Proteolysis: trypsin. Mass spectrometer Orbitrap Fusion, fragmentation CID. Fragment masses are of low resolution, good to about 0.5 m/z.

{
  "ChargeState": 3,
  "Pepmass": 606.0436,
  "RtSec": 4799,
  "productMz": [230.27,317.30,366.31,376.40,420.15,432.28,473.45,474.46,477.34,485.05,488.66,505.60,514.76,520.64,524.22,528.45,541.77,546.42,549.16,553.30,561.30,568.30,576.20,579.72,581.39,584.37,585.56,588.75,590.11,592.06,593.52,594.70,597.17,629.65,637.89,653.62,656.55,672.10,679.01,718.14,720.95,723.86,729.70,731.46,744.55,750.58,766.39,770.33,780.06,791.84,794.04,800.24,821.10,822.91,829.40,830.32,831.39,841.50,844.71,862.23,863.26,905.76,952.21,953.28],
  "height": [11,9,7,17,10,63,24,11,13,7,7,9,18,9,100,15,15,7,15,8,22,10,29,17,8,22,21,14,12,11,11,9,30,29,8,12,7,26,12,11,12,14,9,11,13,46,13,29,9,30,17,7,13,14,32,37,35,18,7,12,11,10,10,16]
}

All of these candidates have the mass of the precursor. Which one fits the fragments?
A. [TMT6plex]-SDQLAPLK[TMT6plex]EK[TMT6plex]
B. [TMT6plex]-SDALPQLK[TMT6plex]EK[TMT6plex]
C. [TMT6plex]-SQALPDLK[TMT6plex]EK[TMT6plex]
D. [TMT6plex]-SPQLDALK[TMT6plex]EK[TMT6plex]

The peptide is [TMT6plex]-SPQLDALK[TMT6plex]EK[TMT6plex] (D). Matched b and y ions: 11 for A, 10 for B, 12 for C and 14 for D.

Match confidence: 0.99
Fragment matches:
b1 317.30
y1 376.40
y3^2 432.28
y4^2 488.66
y5^2 524.22
y6^2 581.39
y7^2 637.89
b8^2 656.55
b9^2 720.95
y9^2 750.58
b5 770.33
b6 841.50
y3-H2O 844.71